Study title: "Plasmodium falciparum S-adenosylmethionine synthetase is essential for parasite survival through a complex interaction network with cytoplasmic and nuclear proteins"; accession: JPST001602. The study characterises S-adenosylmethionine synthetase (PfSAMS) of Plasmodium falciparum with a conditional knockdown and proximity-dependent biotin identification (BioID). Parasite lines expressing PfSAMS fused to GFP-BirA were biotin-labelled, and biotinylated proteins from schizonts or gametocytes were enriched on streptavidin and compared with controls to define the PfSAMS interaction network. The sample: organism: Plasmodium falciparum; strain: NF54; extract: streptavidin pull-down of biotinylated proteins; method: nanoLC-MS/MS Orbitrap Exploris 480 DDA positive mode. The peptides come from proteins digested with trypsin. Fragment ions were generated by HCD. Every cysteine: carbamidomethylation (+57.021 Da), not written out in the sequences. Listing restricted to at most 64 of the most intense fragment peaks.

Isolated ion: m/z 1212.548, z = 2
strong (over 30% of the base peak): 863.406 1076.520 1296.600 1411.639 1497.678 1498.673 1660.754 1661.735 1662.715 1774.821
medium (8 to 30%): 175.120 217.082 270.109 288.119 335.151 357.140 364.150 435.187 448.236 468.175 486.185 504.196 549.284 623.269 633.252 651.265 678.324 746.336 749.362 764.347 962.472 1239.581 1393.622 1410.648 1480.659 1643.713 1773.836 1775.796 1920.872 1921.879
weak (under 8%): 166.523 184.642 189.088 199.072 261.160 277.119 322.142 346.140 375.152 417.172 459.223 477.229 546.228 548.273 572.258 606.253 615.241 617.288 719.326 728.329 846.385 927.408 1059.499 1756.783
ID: SEASEFLYSNGYNVNAETLCR, 99%
Molecular formula: C103H154N28O38S; Calculated mass: 2423.0700 Da; Intensity explained: 75%; Backbone bonds with an ion: 19 of 20; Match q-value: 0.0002; Neutral mass: 2423.081 Da; Order not fixed by the main ion series: S1-E2
Peaks accounted for: y1 (175.120), a2 (189.088), b2-H2O (199.072), b2 (217.082), internal FL (261.160), b3-H2O (270.109), internal EF (277.119), b3 (288.119), y2 (335.151), internal SEF-H2O (346.140), b4-H2O (357.140), internal SEF (364.150), b4 (375.152), internal ASEF (435.187), y3 (448.236), b5-H2O (486.185), b5 (504.196), y4 (549.284), a6 (623.269), b6-H2O (633.252), b6 (651.265), y5 (678.324), b7-H2O (746.336), y6 (749.362), b7 (764.347), y7-NH3 (846.385), y7 (863.406), b8 (927.408), y8 (962.472), y9-NH3 (1059.499), y9 (1076.520), y10 (1239.581), y11 (1296.600), y12-NH3 (1393.622), y12 (1410.648), y12 13C (1411.639), y13-NH3 (1480.659), y13 (1497.678), y13 13C (1498.673), y14-NH3 (1643.713), y14 (1660.754), y15-NH3 (1756.783), y15 (1773.836)